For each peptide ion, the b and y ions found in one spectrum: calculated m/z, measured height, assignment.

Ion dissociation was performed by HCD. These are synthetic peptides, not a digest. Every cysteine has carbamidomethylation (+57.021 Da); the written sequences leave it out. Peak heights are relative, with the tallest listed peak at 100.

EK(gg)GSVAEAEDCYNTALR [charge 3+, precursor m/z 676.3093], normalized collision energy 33
175.119;30 y1,
288.203;18 y2,
359.240;24 y3,
372.188;13 b2,
408.198;8 b7^2,
429.209;5 b3,
443.717;5 b8^2,
449.216;6 y7^2,
460.288;34 y4,
574.331;90 y5,
615.310;18 b5,
686.347;31 b6,
737.394;86 y6,
815.389;40 b7,
886.427;18 b8,
897.425;70 y7,
1012.452;100 y8,
1015.469;3 b9,
1130.496;5 b10,
1141.494;37 y9,
1212.531;17 y10

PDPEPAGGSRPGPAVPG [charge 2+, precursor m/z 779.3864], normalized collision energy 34
173.092;61 y2,
213.087;42 b2,
272.160;3 y3,
310.140;7 b3,
439.182;18 b4,
560.299;7 y13^2,
594.325;2 y7,
643.810;3 b14^2,
673.347;4 y15^2,
693.344;3 b15^2,
750.426;1 y8,
837.458;2 y9,
894.479;4 y10,
951.501;14 y11,
1022.538;9 y12,
1119.591;100 y13,
1248.633;6 y14,
1345.686;12 y15,
1385.681;3 b15,
1460.713;2 y16

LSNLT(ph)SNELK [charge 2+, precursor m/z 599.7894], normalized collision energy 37
147.113;83 y1,
201.123;70 b2,
260.197;79 y2,
315.166;56 b3,
389.239;27 y3,
503.282;36 y4,
590.314;100 y5,
771.328;12 y6,
1085.487;36 y9

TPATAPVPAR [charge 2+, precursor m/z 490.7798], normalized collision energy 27
175.119;3 y1,
199.108;17 b2,
270.145;19 b3,
270.169;4 y5^2,
305.687;3 y6^2,
343.209;8 y3,
371.193;13 b4,
440.256;30 y9^2,
442.230;14 b5,
539.330;100 y5,
610.367;33 y6,
638.351;2 b7,
711.415;37 y7,
782.452;30 y8,
879.505;2 y9

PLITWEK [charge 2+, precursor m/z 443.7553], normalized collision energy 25
147.113;10 y1,
211.144;45 b2,
276.155;6 y2,
324.228;7 b3,
425.276;3 b4,
462.235;9 y3,
563.282;29 y4,
611.355;2 b5,
676.366;100 y5,
740.398;3 b6,
789.451;51 y6

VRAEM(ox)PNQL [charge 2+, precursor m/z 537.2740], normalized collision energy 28
132.102;4 y1,
256.177;4 b2,
260.160;9 y2,
302.150;7 b5^2,
374.203;1 y3,
407.697;25 b7^2,
456.257;14 b4,
471.256;17 y4,
471.727;53 b8^2,
603.292;100 b5,
618.292;1 y5,
700.345;2 b6,
814.388;30 b7,
942.446;13 b8

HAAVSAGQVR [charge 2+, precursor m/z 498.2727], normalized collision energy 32
175.119;11 y1,
209.103;81 b2,
280.140;18 b3,
379.209;10 b4,
459.267;5 y4,
466.241;2 b5,
530.305;8 y5,
537.278;2 b6,
617.337;38 y6,
716.405;29 y7,
722.358;1 b8,
787.442;100 y8,
858.479;61 y9

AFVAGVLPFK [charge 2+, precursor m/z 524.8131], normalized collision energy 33
147.113;9 y1,
219.113;95 b2,
294.181;6 y2,
318.181;28 b3,
389.218;3 b4,
391.234;100 y3,
446.240;3 b5,
504.318;18 y4,
545.308;1 b6,
603.386;4 y5,
660.408;54 y6,
731.445;88 y7,
830.513;49 y8

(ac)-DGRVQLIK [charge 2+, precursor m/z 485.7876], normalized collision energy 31
147.113;62 y1,
215.066;1 b2,
260.197;23 y2,
299.651;31 b5^2,
356.193;7 b6^2,
371.167;4 b3,
373.281;6 y3,
407.269;99 y7^2,
470.236;8 b4,
501.340;2 y4,
598.294;63 b5,
600.408;3 y5,
711.378;100 b6,
824.462;43 b7